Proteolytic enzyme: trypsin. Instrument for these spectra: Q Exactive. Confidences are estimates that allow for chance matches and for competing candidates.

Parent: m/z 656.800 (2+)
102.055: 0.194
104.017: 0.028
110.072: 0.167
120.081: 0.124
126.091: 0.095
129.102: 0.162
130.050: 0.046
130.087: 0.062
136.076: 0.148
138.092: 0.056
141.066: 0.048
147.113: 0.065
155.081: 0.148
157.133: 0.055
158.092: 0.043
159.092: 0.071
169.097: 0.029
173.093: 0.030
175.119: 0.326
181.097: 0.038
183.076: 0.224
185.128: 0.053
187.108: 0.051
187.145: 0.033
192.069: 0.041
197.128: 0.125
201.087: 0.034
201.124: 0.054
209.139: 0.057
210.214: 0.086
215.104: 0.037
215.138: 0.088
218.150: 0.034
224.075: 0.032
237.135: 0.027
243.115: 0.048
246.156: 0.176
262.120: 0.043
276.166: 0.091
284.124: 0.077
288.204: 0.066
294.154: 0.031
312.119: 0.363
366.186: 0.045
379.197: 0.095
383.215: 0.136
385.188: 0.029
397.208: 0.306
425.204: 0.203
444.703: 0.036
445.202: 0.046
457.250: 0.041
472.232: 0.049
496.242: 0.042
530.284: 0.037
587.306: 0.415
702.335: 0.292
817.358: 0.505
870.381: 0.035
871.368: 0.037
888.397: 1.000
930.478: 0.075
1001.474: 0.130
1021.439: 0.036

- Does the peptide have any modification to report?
  Reportable modification: yes; cyclisation to pyroglutamate on the N-terminus.

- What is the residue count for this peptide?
  Number of residues: 12.

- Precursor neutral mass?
  1311.585 Da. Working: subtract the proton mass 1.00728 from the m/z, then multiply by 2.

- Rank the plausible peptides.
  [Gln->pyro-Glu]-QAEIADDGFHAR (prob. 99%)

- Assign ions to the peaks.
  - 888.40: y8
- 817.36: y7
- 587.31: y5
- 312.12: b3
- 175.12: y1
- 397.21: a4
- 702.34: y6
- 183.08: b2
- 425.20: b4
- 102.06: imm. E
- 246.16: y2
- 110.07: imm. H
- 155.08: a2
- 383.22: y3
- 1001.47: y9
- 120.08: imm. F
- 284.12: a3
- 157.13: int. IA-CO
- 185.13: int. IA
- 366.19: y3-NH3
- 158.09: y1-NH3
- 496.24: b5
- 871.37: y8-NH3
- 530.28: y4
- 444.70: y8^2
- 870.38: y8-H2O
- 201.09: int. AE
- 173.09: int. AE-CO

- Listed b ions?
  b2, b3, b4 and b5.

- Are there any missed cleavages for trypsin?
  No, none.

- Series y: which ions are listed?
  y1, y2, y3, y4, y5, y6, y7, y8 and y9.

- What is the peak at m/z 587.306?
  Assignment for m/z 587.306: y5, i.e. the last 5 residues (GFHAR), charge 1+.